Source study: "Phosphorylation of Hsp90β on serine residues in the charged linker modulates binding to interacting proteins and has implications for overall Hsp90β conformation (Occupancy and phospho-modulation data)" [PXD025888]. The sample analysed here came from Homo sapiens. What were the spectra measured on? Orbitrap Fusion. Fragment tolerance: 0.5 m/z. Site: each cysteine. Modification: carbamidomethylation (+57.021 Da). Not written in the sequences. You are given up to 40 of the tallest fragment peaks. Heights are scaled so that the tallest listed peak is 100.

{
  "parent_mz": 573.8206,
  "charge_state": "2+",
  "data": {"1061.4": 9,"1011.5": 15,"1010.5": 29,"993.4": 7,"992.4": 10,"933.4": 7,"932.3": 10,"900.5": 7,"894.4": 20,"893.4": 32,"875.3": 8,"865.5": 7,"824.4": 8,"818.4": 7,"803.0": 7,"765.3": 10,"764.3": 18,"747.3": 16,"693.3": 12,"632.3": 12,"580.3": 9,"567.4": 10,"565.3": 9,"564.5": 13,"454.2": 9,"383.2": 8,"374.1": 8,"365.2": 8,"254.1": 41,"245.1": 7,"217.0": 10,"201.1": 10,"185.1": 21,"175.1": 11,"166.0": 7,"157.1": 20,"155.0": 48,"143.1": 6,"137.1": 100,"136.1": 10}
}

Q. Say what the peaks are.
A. y1 155.0; y2 254.1; y3 383.2; y4 454.2; y5 567.4; y7 824.4; y9 1010.5; b5 580.3; b6 693.3; b7 764.3; b8 893.4; b9 992.4; y1-H2O 137.1; y3-H2O 365.2; b7-NH3 747.3; b8-H2O 875.3; a2 166.0; a8 865.5; b7 13C 765.3; b8 13C 894.4; y9 13C 1011.5

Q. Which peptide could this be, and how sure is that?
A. K(+8)GEQELAEVK(+8)
Est. probability: 0.99

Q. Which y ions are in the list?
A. y1, y2, y3, y4, y5, y7 and y9.

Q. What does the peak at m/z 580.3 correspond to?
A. mz=580.3; ion=b5; description=the first 5 residues (KGEQE), charge 1+

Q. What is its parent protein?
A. Neutral amino acid transporter A (SLC1A4, P43007), residues 484 to 493.